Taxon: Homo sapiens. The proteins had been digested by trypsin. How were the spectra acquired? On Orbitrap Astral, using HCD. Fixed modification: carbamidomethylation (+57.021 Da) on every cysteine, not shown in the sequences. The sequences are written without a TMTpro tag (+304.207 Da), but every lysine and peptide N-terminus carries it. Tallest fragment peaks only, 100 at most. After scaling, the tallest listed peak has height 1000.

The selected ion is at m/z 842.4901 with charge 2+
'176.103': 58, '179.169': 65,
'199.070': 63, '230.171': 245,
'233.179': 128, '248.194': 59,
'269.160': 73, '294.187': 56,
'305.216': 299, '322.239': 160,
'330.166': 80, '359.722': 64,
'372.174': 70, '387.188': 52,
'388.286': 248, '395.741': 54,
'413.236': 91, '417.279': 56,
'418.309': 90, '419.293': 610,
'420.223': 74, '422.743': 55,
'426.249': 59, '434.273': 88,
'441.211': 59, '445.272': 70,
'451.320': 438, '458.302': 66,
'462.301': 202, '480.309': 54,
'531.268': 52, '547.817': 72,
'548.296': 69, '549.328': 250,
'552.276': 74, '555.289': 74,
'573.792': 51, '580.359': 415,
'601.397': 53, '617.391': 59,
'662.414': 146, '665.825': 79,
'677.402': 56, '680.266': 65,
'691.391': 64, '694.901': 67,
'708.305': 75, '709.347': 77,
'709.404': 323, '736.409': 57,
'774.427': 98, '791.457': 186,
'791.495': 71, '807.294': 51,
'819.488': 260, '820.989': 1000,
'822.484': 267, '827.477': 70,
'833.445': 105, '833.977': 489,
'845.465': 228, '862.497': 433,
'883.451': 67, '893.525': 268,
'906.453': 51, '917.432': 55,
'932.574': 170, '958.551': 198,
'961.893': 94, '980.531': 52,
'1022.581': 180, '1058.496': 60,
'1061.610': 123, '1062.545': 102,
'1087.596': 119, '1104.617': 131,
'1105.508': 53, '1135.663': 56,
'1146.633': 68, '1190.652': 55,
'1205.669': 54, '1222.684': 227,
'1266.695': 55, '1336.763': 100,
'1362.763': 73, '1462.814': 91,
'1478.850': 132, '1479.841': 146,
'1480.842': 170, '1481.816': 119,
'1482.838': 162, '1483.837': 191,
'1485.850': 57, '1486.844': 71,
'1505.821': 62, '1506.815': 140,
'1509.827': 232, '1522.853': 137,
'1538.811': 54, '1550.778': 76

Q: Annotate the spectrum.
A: y1+ +K = 451.320; y2+ +E = 580.359; y3+ +E = 709.404; y4+ +I = 822.484; y5+ +A = 893.525; y6+ +E = 1022.581; y7+ +L = 1135.663; y8+ +S = 1222.684; b1+ +R(cit) = 462.301; b2+ +S = 549.328; b3+ +L = 662.414; b4+ +E = 791.457; b5+ +A = 862.497; b7+ +IE = 1104.617; y3-H2O+ = 691.391; y8-NH3+ = 1205.669; b4-NH3+ = 774.427; b5-NH3+ = 845.465; b5-H2O++ = 422.743; b6-NH3+ = 958.551; b7-NH3+ = 1087.596; parent-NH3++ = 833.977; int(SLE) = 330.166; int(IEE) = 372.174; whole tag = 305.216

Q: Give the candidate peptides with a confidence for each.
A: R(cit)SLEAIEEK
ID confidence: 0.90

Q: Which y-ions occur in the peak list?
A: y1, y2, y3, y4, y5, y6, y7 and y8.

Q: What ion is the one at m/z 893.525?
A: Ion y5+ is the peak at m/z 893.525: the last 5 residues (AIEEK), charge 1+.

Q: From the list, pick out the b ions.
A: b1, b2, b3, b4, b5 and b7.